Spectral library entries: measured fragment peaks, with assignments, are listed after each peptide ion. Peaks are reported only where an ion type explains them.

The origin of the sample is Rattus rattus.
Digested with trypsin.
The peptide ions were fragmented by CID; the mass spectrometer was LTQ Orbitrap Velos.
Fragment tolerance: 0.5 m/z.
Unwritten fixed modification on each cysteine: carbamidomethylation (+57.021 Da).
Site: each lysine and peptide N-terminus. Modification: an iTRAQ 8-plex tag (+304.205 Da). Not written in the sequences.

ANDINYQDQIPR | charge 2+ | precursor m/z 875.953
376.3 = 0.230 [b(1)]
490.4 = 0.172 [b(2)]
495.3 = 0.219 [y(4)-H2O]
513.3 = 1.000 [y(4)]
514.3 = 0.181 [y(4) iso1]
605.2 = 0.865 [b(3)]
606.2 = 0.137 [b(3) iso1]
718.2 = 0.174 [b(4)]
756.2 = 0.173 [y(6)]
832.2 = 0.311 [b(5)]
833.2 = 0.153 [b(5) iso1]
1033.1 = 0.413 [y(8)]
1034.2 = 0.189 [y(8) iso1]
1146.3 = 0.658 [y(9)]
1238.7 = 0.839 [b(8)]
1239.7 = 0.345 [b(8) iso1]
1261.7 = 0.274 [y(10)]
1262.7 = 0.123 [y(10) iso1]
1366.8 = 0.129 [b(9)]
1375.7 = 0.564 [y(11)]
1376.8 = 0.253 [y(11) iso1]
1479.8 = 0.196 [b(10)]
1480.8 = 0.162 [b(10) iso1]
Estimated probability: 99%

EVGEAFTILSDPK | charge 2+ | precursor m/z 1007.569
434.3 = 0.136 [b(1)]
451.4 = 0.100 [y(1)]
533.3 = 0.057 [b(2)]
548.4 = 1.000 [y(2)]
549.3 = 0.243 [y(2) iso1]
590.5 = 0.051 [b(3)]
719.5 = 0.093 [b(4)]
790.6 = 0.086 [b(5)]
937.6 = 0.081 [b(6)]
938.6 = 0.058 [b(6) iso1]
976.9 = 0.064 [y(6)]
1020.7 = 0.053 [b(7)-H2O]
1038.7 = 0.065 [b(7)]
1133.8 = 0.155 [b(8)-H2O]
1134.8 = 0.155 [b(8)-NH3]
1151.7 = 0.128 [b(8)]
1264.9 = 0.225 [b(9)]
1351.9 = 0.063 [b(10)]
1448.9 = 0.143 [b(11)-H2O]
1449.9 = 0.109 [b(11)-H2O iso1]
1467.0 = 0.822 [b(11)]
1467.9 = 0.865 [b(11) iso1]
1581.1 = 0.065 [y(12)]
1582.1 = 0.063 [y(12) iso1]
Estimated probability: 99%

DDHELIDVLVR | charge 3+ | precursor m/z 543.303
337.0 = 0.264 [b(3) 2+]
387.4 = 0.199 [y(3)]
392.3 = 0.096 [a(1) or b(4)-H2O 2+]
401.5 = 1.000 [b(4) 2+]
420.4 = 0.426 [b(1)]
421.3 = 0.058 [b(1) iso1]
448.8 = 0.053 [b(5)-H2O 2+]
457.9 = 0.525 [b(5) 2+]
486.4 = 0.240 [y(4)]
487.4 = 0.063 [y(4) iso1]
514.4 = 0.085 [b(6) 2+]
547.5 = 0.070 [y(9) 2+]
562.7 = 0.032 [b(7)-H2O 2+]
571.9 = 0.398 [b(7) 2+]
601.3 = 0.386 [y(5)]
602.3 = 0.122 [y(5) iso1]
605.0 = 0.332 [y(10) 2+]
621.4 = 0.096 [b(8) 2+]
654.2 = 0.032 [b(3)-H2O]
672.2 = 0.090 [b(3)]
677.9 = 0.036 [b(9) 2+]
714.3 = 0.388 [y(6)]
715.3 = 0.151 [y(6) iso1]
827.3 = 0.283 [y(7)]
828.2 = 0.125 [y(7) iso1]
Estimated probability: 99%

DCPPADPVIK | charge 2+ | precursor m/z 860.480
420.3 = 0.349 [b(1)]
421.4 = 0.039 [b(1) iso1]
451.4 = 0.148 [y(1)]
452.4 = 0.030 [y(1) iso1]
552.4 = 0.095 [a(2)]
564.5 = 0.070 [y(2)]
580.3 = 0.189 [b(2)]
677.4 = 0.061 [b(3)]
760.7 = 0.901 [y(4)]
761.6 = 0.341 [y(4) iso1]
960.6 = 1.000 [b(6)]
961.6 = 0.376 [b(6) iso1]
1043.8 = 0.050 [y(7)]
1140.8 = 0.157 [y(8)]
1141.9 = 0.082 [y(8) iso1]
1156.8 = 0.048 [b(8)]
1269.7 = 0.096 [b(9)]
1300.9 = 0.091 [y(9)]
1301.9 = 0.075 [y(9) iso1]
Estimated probability: 99%

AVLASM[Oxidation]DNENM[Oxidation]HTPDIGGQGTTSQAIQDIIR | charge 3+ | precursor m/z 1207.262
376.4 = 0.848 [b(1)]
401.5 = 0.493 [y(3)]
475.5 = 1.000 [b(2)]
476.5 = 0.182 [b(2) iso1]
516.4 = 0.166 [y(4)]
588.6 = 0.711 [b(3)]
589.6 = 0.190 [b(3) iso1]
644.6 = 0.285 [y(5)]
659.6 = 0.516 [b(4)]
746.7 = 0.179 [b(5)]
757.7 = 0.189 [y(6)]
828.7 = 0.282 [y(7)]
1008.7 = 0.454 [b(7)]
1009.7 = 0.191 [b(7) iso1]
1043.8 = 0.282 [y(9)]
1044.8 = 0.169 [y(9) iso1]
1144.8 = 0.267 [y(10)]
1145.7 = 0.216 [y(10) iso1]
1159.9 = 0.170 [b(19) 2+]
1302.8 = 0.418 [y(12)]
1303.8 = 0.283 [y(12) iso1]
1487.9 = 0.216 [y(14)]
1544.9 = 0.537 [y(15)]
1545.9 = 0.444 [y(15) iso1]
1658.0 = 0.633 [y(16)]
1659.0 = 0.647 [y(16) iso1]
1870.0 = 0.657 [y(18)]
1871.0 = 0.721 [y(18) iso1]
Estimated probability: 99%

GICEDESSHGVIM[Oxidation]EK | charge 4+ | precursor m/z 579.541
362.3 = 0.028 [b(1)]
364.4 = 0.124 [y(3) 2+]
420.9 = 0.521 [y(4) 2+]
451.4 = 0.174 [y(1)]
452.4 = 0.022 [y(1) iso1]
475.3 = 0.077 [b(2)]
635.5 = 0.023 [b(3)]
654.6 = 0.040 [y(9) 2+]
689.1 = 0.033 [b(10) 2+]
727.4 = 0.052 [y(3)]
728.5 = 0.022 [y(3) iso1]
738.6 = 1.000 [b(11) 2+]
776.6 = 0.049 [y(11) 2+]
795.1 = 0.357 [b(12) 2+]
868.6 = 0.035 [b(13) 2+]
Estimated probability: 99%